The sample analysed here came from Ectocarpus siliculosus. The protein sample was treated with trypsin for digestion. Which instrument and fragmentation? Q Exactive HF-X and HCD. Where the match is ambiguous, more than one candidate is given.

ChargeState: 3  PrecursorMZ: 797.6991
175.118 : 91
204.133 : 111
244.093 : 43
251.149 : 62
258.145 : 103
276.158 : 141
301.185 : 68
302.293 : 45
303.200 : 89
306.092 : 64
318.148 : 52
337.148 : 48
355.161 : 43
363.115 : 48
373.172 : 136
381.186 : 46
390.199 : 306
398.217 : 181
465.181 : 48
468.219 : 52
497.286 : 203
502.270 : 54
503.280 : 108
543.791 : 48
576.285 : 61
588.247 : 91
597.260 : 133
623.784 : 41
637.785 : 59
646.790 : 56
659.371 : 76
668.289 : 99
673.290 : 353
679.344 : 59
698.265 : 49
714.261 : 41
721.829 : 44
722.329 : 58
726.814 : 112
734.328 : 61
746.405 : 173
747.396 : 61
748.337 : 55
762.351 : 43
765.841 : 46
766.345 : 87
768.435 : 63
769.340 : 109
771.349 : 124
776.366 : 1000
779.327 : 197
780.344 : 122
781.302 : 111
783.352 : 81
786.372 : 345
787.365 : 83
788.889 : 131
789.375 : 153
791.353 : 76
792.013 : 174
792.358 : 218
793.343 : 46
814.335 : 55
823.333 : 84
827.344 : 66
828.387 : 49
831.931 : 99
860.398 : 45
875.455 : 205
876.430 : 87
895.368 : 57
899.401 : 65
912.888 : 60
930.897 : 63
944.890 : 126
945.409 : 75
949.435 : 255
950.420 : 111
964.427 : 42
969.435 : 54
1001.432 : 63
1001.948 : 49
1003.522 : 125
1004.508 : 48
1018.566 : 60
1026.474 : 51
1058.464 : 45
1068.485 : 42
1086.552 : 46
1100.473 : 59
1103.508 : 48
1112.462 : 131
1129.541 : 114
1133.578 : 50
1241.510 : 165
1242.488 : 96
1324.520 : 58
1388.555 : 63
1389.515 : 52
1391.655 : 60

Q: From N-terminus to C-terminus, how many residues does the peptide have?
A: 20 residues long.

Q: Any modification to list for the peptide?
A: Yes, it carries dioxidation on M9 and oxidation on M11.

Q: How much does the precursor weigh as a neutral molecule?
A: Using (m/z − 1.00728) × 3, the mass is 2390.075 Da.

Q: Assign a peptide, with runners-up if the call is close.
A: {"TREGNDLYM(+31.99)EM(+15.99)KESGVINEK": "90%"}

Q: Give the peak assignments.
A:
| m/z | ion |
|---|---|
| 258.145 | y(2)-H2O |
| 276.158 | y(2) |
| 337.148 | b(6)^2 |
| 373.172 | y(3)-NH3 |
| 390.199 | y(3) |
| 502.270 | y(9)^2 |
| 503.280 | y(4) |
| 659.371 | y(6) |
| 673.290 | b(6) |
| 721.829 | y(12)^2 |
| 722.329 | y(12)^2 13C |
| 746.405 | y(7) |
| 769.340 | b(7)-NH3 |
| 776.366 | precursor-CH4SO^3 |
| 786.372 | b(7) |
| 792.013 | precursor-NH3^3 |
| 814.335 | b(13)-H2O^2 |
| 823.333 | b(13)^2 |
| 875.455 | y(8) |
| 895.368 | b(15)^2 |
| 944.890 | b(16)^2 |
| 949.435 | b(8) |
| 1001.432 | b(17)^2 |
| 1003.522 | y(9) |
| 1058.464 | b(18)^2 |
| 1112.462 | b(9) |
| 1241.510 | b(10) |
| 1388.555 | b(11) |